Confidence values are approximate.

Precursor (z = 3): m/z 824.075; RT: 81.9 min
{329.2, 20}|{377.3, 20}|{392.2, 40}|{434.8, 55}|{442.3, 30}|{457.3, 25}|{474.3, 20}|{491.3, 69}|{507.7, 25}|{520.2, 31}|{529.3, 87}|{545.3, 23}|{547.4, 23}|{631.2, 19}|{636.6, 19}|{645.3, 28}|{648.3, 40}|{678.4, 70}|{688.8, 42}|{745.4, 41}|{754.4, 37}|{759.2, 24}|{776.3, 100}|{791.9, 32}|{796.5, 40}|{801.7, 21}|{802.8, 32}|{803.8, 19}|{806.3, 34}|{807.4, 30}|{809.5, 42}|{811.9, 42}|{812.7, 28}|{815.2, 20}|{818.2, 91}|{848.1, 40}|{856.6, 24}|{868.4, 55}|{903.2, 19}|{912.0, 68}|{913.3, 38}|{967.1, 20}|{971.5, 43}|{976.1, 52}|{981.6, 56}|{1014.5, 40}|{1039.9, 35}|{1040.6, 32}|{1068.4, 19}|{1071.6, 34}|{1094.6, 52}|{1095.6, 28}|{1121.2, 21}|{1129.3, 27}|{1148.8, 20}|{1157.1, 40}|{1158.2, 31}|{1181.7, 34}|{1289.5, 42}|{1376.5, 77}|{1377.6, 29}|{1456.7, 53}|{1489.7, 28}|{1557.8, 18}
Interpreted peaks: y3 at 392.2; y4 at 520.2; y5 at 648.3; y6 at 776.3; y7 at 913.3; y7^2 at 457.3; y8 at 1014.5; y8^2 at 507.7; y9 at 1129.3; y9^3 at 377.3; y10 at 1289.5; y10^2 at 645.3; y11 at 1376.5; y11^2 at 688.8; y12 at 1489.7; y12^2 at 745.4; y13^2 at 801.7; y16^2 at 971.5; y18^2 at 1071.6; b1 at 329.2; b2 at 442.3; b3 at 529.3; b5 at 754.4; b6 at 868.4; b7 at 981.6; b8 at 1094.6; b9 at 1181.7; b11 at 1456.7; b12 at 1557.8; b13^2 at 848.1; b14^2 at 912.0; b15^2 at 976.1; b16^2 at 1039.9; b17^2 at 1068.4; b18^2 at 1148.8; y5-17 at 631.2; y6-17 at 759.2; b14-18^2 at 903.2; b15-18^2 at 967.1; precursor-18^3 at 818.2; b8 M+1 at 1095.6; y11 M+1 at 1377.6
Peptide call: (tmt)-VLSPQNLLSC(cam)DTHQQQGC(cam)R
Est. probability: 99%
Backbone bonds with an ion: 17 of 18
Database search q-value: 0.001
Protein: Tubulointerstitial nephritis antigen-like (TINAGL1, Q9GZM7)
Protein's organism: Homo sapiens
Neutral mass: 2469.203 Da

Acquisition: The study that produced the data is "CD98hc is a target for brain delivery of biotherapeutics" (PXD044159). The sample analysed here came from Homo sapiens. Digestion: trypsin. Instrument = Orbitrap Fusion; fragmentation = CID. Expect fragment mass errors of up to 0.5 m/z.